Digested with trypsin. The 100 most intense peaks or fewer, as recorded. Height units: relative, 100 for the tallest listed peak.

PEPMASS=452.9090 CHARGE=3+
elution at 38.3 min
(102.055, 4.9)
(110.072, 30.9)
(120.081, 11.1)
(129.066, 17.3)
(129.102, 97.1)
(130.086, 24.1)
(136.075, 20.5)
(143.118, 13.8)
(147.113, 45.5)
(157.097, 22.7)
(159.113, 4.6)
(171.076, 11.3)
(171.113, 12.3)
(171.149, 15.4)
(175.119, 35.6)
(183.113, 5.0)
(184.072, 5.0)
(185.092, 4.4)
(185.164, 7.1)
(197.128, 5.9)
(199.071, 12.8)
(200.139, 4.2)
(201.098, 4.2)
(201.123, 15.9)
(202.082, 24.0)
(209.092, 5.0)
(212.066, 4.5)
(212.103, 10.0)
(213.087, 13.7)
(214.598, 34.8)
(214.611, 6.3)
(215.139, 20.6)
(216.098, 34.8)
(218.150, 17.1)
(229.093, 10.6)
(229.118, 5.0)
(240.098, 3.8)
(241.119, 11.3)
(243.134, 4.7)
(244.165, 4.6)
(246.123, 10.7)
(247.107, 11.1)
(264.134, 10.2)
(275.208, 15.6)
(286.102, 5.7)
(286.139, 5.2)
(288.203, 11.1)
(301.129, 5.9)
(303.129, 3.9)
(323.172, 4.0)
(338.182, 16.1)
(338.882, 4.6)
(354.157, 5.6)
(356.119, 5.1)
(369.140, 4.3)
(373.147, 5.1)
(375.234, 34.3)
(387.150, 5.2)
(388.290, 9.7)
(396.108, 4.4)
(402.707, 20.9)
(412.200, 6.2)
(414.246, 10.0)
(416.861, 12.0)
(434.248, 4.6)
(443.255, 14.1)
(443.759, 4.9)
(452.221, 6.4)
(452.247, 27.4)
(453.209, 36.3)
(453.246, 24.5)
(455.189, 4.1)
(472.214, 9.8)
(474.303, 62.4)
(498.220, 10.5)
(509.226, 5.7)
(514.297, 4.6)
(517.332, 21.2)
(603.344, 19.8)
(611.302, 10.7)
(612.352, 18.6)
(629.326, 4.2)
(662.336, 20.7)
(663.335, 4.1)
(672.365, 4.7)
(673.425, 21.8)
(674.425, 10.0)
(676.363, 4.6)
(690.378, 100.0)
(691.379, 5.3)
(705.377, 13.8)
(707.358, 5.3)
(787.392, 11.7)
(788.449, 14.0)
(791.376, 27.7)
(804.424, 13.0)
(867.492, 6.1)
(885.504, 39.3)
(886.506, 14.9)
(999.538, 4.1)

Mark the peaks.
| m/z | ion |
|---|---|
| 147.113 | y1 |
| 275.208 | y2 |
| 388.290 | y3 |
| 517.332 | y4 |
| 673.425 | y6 |
| 788.449 | y7 |
| 885.504 | y8 |
| 443.255 | y8++ |
| 999.538 | y9 |
| 629.326 | y12++ |
| 157.097 | b2 |
| 472.214 | b5 |
| 130.086 | y1-NH3 |
| 867.492 | y8-H2O |
| 434.248 | y8-H2O++ |
| 455.189 | b5-NH3 |
| 129.102 | a2 |
| 286.139 | int. GVE |
| 373.147 | int. GSNN |
| 498.220 | int. PDGVE |
| 611.302 | int. PDGVEI |
| 102.055 | immonium E |
| 443.759 | y8++ iso1 |
| 674.425 | y6 iso1 |
| 886.506 | y8 iso1 |

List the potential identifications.
VGSNNPDGVEIKK, high, 99%